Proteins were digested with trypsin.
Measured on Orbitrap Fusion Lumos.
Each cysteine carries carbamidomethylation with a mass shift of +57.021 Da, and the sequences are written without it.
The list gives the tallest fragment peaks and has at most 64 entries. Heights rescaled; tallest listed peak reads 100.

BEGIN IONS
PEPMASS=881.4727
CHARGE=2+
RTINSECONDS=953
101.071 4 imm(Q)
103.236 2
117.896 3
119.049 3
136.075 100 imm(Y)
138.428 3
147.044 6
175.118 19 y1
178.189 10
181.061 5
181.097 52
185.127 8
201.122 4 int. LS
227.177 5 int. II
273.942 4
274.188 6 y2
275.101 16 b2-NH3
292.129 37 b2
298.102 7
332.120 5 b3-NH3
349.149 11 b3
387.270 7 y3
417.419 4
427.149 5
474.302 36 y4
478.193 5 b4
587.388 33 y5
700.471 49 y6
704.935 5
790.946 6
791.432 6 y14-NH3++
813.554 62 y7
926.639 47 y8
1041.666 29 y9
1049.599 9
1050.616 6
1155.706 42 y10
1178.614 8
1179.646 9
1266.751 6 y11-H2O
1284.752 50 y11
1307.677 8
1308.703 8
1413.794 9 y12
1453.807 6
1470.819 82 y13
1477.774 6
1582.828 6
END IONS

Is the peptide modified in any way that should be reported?
No, none.

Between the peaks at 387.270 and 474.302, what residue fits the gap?
Here the gap is 87.032, a match for serine (S) with its residue mass of 87.032.

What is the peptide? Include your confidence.
YQGEENDIILLSLVR
Probability correct: 0.99
Other possibilities: none in contention

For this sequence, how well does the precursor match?
Theoretical m/z 881.4727; mass error 0.0 ppm.